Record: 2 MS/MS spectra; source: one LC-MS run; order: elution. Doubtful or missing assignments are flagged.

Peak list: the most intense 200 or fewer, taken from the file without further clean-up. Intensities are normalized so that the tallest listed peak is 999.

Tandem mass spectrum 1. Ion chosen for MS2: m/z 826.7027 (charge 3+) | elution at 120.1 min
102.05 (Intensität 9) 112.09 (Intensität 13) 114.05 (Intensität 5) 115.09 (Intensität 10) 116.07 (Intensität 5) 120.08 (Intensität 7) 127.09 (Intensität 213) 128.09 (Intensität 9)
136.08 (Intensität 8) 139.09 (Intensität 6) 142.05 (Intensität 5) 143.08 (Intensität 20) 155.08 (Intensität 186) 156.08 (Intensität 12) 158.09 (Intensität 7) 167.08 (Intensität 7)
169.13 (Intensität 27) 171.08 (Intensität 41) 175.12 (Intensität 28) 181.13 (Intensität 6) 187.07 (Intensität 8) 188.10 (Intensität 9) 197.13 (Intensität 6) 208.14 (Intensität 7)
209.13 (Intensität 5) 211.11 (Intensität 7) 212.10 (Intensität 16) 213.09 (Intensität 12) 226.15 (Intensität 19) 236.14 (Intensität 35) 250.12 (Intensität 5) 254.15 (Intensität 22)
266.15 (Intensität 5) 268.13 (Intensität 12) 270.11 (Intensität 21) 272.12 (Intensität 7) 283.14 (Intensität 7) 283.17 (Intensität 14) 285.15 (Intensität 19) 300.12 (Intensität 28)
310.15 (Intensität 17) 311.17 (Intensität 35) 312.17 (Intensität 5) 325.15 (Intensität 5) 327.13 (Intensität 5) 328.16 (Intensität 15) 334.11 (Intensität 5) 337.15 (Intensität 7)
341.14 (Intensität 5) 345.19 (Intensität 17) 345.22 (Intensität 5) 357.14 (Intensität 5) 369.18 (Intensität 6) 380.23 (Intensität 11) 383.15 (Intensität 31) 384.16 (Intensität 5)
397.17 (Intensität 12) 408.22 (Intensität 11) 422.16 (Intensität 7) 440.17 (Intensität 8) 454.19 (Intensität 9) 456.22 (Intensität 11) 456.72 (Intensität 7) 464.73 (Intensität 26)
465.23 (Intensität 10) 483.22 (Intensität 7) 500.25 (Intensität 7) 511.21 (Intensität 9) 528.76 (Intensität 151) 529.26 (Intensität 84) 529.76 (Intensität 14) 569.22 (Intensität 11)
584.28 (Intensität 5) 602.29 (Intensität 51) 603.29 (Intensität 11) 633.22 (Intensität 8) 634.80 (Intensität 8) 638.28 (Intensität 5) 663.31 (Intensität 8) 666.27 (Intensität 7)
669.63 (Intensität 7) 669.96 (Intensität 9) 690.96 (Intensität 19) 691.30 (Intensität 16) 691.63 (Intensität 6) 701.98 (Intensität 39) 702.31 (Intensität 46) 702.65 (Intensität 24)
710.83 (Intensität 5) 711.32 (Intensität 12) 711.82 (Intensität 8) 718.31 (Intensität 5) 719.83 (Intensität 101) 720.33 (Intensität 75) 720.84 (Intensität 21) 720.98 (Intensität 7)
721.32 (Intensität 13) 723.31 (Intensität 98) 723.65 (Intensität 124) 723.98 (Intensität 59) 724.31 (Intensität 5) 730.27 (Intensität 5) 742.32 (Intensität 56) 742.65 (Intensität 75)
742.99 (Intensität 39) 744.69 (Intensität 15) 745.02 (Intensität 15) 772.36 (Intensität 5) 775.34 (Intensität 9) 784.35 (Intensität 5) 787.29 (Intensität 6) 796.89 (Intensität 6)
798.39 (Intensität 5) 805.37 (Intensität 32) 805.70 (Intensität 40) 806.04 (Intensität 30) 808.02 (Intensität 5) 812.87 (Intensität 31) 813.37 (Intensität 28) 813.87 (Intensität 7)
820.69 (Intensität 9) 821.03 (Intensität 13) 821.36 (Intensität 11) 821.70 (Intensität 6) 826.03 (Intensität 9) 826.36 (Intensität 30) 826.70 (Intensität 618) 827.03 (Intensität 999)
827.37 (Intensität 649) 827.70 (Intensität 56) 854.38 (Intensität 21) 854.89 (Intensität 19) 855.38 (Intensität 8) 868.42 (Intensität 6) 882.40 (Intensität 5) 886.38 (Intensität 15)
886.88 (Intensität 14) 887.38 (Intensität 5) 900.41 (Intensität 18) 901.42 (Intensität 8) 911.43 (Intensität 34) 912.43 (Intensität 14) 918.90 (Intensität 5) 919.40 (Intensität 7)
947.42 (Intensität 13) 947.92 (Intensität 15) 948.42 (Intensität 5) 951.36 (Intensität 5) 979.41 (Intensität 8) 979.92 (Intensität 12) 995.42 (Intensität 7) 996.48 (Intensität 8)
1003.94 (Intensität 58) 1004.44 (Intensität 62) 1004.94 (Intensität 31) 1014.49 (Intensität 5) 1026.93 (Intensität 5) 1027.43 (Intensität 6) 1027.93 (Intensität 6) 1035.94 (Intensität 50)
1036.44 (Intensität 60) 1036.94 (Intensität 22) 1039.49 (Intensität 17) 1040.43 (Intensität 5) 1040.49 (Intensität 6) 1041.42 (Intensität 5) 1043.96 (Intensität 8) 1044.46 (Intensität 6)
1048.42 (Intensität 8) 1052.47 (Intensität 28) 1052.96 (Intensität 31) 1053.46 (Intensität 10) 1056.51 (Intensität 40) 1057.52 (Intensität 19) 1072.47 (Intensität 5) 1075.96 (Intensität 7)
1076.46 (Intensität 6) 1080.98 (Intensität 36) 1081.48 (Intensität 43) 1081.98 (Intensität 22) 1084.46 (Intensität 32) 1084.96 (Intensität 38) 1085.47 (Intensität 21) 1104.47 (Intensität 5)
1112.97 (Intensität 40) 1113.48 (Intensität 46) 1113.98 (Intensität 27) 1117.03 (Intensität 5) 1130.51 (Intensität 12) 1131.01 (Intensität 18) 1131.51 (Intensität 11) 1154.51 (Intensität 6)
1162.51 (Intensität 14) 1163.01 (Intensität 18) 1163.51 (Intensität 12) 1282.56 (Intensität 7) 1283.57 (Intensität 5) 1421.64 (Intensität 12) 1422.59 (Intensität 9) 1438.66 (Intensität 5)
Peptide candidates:
- GPVGPP(+15.99)GEM(+15.99)GEP(+15.99)GPDGAP(+15.99)GRP(+15.99)GSP(+15.99)GR | 0.75
Assignments:
175.12,y(1) +R
345.19,y(3) +P(+15.99)G
602.29,y(6) +P(+15.99)GS
464.73,y(9)^2 +P(+15.99)GR
500.25,y(10)^2 +A
1056.51,y(11) +G
528.76,y(11)^2
634.80,y(13)^2 +PD
663.31,y(14)^2 +G
1438.66,y(15) +P(+15.99)
719.83,y(15)^2
784.35,y(16)^2 +E
812.87,y(17)^2 +G
886.38,y(18)^2 +M(+15.99)
979.41,y(20)^2 +GE
1035.94,y(21)^2 +P(+15.99)
1084.46,y(22)^2 +P
1112.97,y(23)^2 +G
742.32,y(23)^3
1162.51,y(24)^2 +V
155.08,b(2) +GP
254.15,b(3) +V
311.17,b(4) +G
408.22,b(5) +P
1040.43,b(11)
995.42,b(21)^2
158.09,y(1)-17
328.16,y(3)-17
584.28,y(6)-18
798.39,y(8)-17
911.43,y(9)-17
456.22,y(9)-17^2
1039.49,y(11)-17
1154.51,y(12)-17
1421.64,y(15)-17
710.83,y(15)-18^2
711.32,y(15)-17^2
775.34,y(16)-18^2
854.38,y(18)-64^2
947.42,y(20)-64^2
1003.94,y(21)-64^2
1026.93,y(21)-18^2
1052.47,y(22)-64^2
1075.96,y(22)-17^2
1080.98,y(23)-64^2
1104.47,y(23)-17^2
1130.51,y(24)-64^2
236.14,b(3)-18
127.09,a(2)
226.15,a(3)
283.17,a(4)
380.23,a(5)
805.37,p-64^3
820.69,p-18^3
826.70,p^3
143.08,internal-P(+15.99)G-28
169.13,internal-PV-28
171.08,internal-P(+15.99)G
187.07,internal-GE
197.13,internal-PV
211.11,internal-PP(+15.99)
213.09,internal-PD
268.13,internal-GPP(+15.99)
270.11,internal-GPD
300.12,internal-P(+15.99)GE
325.15,internal-GPP(+15.99)G
327.13,internal-GPDG
334.11,internal-GEM(+15.99)
341.14,internal-PDGA
357.14,internal-GEP(+15.99)G
383.15,internal-P(+15.99)GPD
397.17,internal-PP(+15.99)GE
440.17,internal-P(+15.99)GPDG
454.19,internal-PDGAP(+15.99)
511.21,internal-P(+15.99)GPDGA
633.22,internal-P(+15.99)GEM(+15.99)GE
102.05,E immonium
112.09,R-17 immonium
128.09,a(2)+i
156.08,b(2)+i
312.17,b(4)+i
384.16,internal-P(+15.99)GPD+i
456.72,y(9)-17^2+i
465.23,y(9)^2+i
529.26,y(11)^2+i
529.76,y(11)^2+2i
603.29,y(6)+i
711.82,y(15)-17^2+i
720.33,y(15)^2+i
720.84,y(15)^2+2i
742.65,y(23)^3+i
742.99,y(23)^3+2i
805.70,p-64^3+i
806.04,p-64^3+2i
813.37,y(17)^2+i
813.87,y(17)^2+2i
821.03,p-18^3+i
821.36,p-18^3+2i
821.70,p-18^3+3i
827.03,p^3+i
827.37,p^3+2i
827.70,p^3+3i
854.89,y(18)-64^2+i
855.38,y(18)-64^2+2i
886.88,y(18)^2+i
887.38,y(18)^2+2i
912.43,y(9)-17+i
947.92,y(20)-64^2+i
948.42,y(20)-64^2+2i
979.92,y(20)^2+i
1004.44,y(21)-64^2+i
1004.94,y(21)-64^2+2i
1027.43,y(21)-18^2+i
1027.93,y(21)-18^2+2i
1036.44,y(21)^2+i
1036.94,y(21)^2+2i
1040.49,y(11)-17+i
1041.42,b(11)+i
1052.96,y(22)-64^2+i
1053.46,y(22)-64^2+2i
1057.52,y(11)+i
1076.46,y(22)-17^2+i
1081.48,y(23)-64^2+i
1081.98,y(23)-64^2+2i
1084.96,y(22)^2+i
1085.47,y(22)^2+2i
1113.48,y(23)^2+i
1113.98,y(23)^2+2i
1131.01,y(24)-64^2+i
1131.51,y(24)-64^2+2i
1163.01,y(24)^2+i
1163.51,y(24)^2+2i

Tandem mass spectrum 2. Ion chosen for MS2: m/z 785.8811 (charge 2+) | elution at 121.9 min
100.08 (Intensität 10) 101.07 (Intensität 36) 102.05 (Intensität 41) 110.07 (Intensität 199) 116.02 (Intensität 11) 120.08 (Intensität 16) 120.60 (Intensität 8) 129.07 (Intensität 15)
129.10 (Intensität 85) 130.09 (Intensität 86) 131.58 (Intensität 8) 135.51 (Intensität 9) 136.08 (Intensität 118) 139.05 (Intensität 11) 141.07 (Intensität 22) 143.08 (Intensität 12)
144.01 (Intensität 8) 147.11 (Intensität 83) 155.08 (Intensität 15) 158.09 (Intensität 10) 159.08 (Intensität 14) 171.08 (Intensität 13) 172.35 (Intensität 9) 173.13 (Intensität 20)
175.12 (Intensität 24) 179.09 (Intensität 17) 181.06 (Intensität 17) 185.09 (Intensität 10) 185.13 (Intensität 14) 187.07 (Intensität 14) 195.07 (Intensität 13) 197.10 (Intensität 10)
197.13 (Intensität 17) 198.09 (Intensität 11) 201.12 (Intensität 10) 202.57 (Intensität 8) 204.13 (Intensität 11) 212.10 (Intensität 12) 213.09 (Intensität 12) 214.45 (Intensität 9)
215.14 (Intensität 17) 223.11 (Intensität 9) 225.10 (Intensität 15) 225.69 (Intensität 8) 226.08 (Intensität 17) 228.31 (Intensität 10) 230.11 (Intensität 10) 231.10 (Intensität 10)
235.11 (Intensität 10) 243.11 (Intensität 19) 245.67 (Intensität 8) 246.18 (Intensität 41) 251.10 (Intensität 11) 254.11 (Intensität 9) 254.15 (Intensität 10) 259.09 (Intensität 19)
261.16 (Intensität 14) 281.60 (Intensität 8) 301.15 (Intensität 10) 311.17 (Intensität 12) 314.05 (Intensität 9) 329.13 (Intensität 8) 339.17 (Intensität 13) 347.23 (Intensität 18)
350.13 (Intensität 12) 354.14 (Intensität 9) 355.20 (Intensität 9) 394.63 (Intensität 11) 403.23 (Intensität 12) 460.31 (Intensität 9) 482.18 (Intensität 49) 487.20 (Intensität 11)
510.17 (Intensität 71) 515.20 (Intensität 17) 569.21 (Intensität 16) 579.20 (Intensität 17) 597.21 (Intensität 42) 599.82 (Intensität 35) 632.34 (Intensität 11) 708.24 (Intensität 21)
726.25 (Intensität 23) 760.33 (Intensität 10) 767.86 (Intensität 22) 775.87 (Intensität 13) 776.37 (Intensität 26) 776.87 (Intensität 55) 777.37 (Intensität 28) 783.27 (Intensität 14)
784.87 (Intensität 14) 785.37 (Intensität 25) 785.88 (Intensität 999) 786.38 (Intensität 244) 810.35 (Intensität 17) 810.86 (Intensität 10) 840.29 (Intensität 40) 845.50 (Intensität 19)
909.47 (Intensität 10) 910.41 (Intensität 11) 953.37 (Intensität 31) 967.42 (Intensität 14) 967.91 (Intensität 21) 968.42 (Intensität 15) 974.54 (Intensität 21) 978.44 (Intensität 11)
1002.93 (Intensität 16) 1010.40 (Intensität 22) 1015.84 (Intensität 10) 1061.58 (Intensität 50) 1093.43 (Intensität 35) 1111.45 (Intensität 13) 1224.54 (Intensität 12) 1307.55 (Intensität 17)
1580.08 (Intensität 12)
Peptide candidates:
- C(+39.99)TQHSEGGLGTLTVK | 0.70
Assignments:
147.11,y(1) +K
246.18,y(2) +V
347.23,y(3) +T
460.31,y(4) +L
845.50,y(9)
974.54,y(10) +E
1061.58,y(11) +S
599.82,y(12)^2 +H
510.17,b(4)
597.21,b(5) +S
726.25,b(6) +E
783.27,b(7) +G
840.29,b(8) +G
953.37,b(9) +L
1010.40,b(10) +G
1111.45,b(11) +T
1224.54,b(12) +L
129.10,y(1)-18
130.09,y(1)-17
579.20,b(5)-18
708.24,b(6)-18
1093.43,b(11)-18
116.02,a(1)
482.18,a(4)
569.21,a(5)
776.87,p-18^2
785.88,p^2
141.07,internal-GT-18
159.08,internal-GT
173.13,internal-TV-28
187.07,internal-EG
197.10,internal-HS-28
197.13,internal-TL-18
201.12,internal-TV
212.10,internal-TQ-18
215.14,internal-TL
225.10,internal-HS
230.11,internal-TQ
354.14,internal-HSE
101.07,Q immonium
102.05,E immonium
110.07,H immonium
777.37,p-18^2+i
786.38,p^2+i

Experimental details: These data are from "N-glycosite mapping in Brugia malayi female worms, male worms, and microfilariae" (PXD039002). organism=Brugia malayi. The study maps N-linked glycosylation sites across the proteome of the filarial parasite Brugia malayi at three host stages: adult female worms, adult male worms and microfilariae. Tryptic peptides were deglycosylated with PNGase F in 18O water, either without enrichment (total) or after Fbs1-GYR enrichment of N-glycopeptides. Each stage sample was a pooled lysate analysed in technical triplicate. Sample conditions: material: whole worms; time: adult male; treatment: PNGase F deglycosylation in 18O water; extract: total tryptic peptides (no enrichment). The proteins had been digested by trypsin. These spectra were measured on Q Exactive.